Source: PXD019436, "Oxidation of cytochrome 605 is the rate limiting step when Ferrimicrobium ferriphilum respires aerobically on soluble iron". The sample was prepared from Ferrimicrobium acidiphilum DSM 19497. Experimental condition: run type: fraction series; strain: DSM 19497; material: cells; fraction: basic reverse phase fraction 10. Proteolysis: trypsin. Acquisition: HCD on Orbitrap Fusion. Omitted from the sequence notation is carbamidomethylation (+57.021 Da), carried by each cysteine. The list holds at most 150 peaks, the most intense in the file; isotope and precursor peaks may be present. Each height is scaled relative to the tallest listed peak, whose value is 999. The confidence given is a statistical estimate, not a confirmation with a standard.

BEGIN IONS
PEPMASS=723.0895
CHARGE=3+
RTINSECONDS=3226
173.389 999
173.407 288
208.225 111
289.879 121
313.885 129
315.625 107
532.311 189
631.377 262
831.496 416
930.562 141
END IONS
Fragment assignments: 532.311 -> y6+ | 631.377 -> y7+ | 831.496 -> y9+ | 930.562 -> y10+
Match: VVWPLEVAPFVVSIVGVGATK
Match confidence: 60%